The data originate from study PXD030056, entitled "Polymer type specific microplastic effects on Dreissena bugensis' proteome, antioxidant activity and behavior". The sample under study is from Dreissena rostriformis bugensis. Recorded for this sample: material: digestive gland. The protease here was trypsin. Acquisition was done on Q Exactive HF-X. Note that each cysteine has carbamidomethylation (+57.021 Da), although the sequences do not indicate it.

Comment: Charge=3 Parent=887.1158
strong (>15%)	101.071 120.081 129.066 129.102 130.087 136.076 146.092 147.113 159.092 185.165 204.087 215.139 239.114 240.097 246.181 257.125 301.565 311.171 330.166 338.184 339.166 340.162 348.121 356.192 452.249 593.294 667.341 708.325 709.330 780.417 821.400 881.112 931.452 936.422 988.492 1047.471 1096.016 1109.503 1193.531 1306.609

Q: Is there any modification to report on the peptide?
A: No modification to report.

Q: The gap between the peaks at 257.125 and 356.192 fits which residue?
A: The gap comes to 99.067. The residue that fits is valine (V), residue mass 99.068.

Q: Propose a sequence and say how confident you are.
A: QQVISEIKGNQQLEQDLDTMDVK - secure, 99%

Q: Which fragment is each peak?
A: [(147.113, "y1"), (246.181, "y2"), (593.294, "y5"), (708.325, "y6"), (821.400, "y7"), (936.422, "y8"), (1193.531, "y10"), (1306.609, "y11"), (931.452, "y16^2+"), (1096.016, "y19^2+"), (257.125, "b2"), (356.192, "b3"), (129.102, "y1-18"), (130.087, "y1-17"), (1047.471, "y9-17"), (709.330, "y12-17^2+"), (239.114, "b2-18"), (240.097, "b2-17"), (338.184, "b3-18"), (339.166, "b3-17"), (452.249, "b4-17"), (667.341, "b6-18"), (780.417, "b7-18"), (101.071, "a1"), (881.112, "precursor-18^3+"), (330.166, "internal ISE"), (348.121, "internal DTM")]